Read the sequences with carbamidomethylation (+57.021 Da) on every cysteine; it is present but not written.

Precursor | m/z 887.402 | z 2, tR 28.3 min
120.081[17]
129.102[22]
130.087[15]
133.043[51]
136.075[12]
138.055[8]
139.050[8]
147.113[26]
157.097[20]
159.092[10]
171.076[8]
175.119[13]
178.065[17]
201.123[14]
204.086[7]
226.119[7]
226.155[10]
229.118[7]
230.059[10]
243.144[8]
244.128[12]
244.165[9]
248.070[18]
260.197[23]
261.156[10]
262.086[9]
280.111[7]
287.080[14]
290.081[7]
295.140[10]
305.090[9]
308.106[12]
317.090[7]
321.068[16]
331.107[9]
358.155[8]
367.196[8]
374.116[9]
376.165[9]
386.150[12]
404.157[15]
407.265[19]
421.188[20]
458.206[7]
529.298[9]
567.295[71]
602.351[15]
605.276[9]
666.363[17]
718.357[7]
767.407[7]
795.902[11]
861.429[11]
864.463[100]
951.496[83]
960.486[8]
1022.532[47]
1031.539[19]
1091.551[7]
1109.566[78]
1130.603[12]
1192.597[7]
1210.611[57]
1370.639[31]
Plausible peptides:
- VGSCCTSASPTVCFLK, high
Mods: only the fixed ones
Share of listed intensity explained: 77%
Backbone bonds with an ion: 14 of 15
Protein: Vitamin D-binding protein (GC, P02774)
Position in protein: 186-201
Measured neutral mass: 1772.789 Da
Order not shown by the fragments: V1-G2
Explained peaks: 120.081 (imm. F), 129.102 (a2), 130.087 (y1-NH3), 133.043 (imm. C(cam)), 147.113 (y1), 157.097 (b2), 201.123 (internal-TV), 226.119 (b3-H2O), 230.059 (internal-SC-H2O), 244.128 (b3), 248.070 (internal-SC), 260.197 (y2), 262.086 (internal-CT), 280.111 (internal-CF-CO), 287.080 (internal-GSC-H2O), 305.090 (internal-GSC), 308.106 (internal-CF), 321.068 (internal-CC), 376.165 (a4), 386.150 (b4-H2O), 404.157 (b4), 407.265 (y3), 421.188 (internal-CFL), 458.206 (internal-PTVC), 567.295 (y4), 605.276 (internal-PTVCF), 666.363 (y5), 718.357 (internal-PTVCFL), 767.407 (y6), 864.463 (y7), 951.496 (y8), 1022.532 (y9), 1091.551 (y10-H2O), 1109.566 (y10), 1192.597 (y11-H2O), 1210.611 (y11), 1370.639 (y12)

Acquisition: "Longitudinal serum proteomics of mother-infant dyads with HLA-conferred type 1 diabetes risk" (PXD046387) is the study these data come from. The analysed material came from Homo sapiens. Conditions of this sample: material: serum; clinical group: HLA-conferred type 1 diabetes risk; time: time of delivery. Peptides were generated by digestion with trypsin. Run on Q Exactive HF, fragmented with HCD.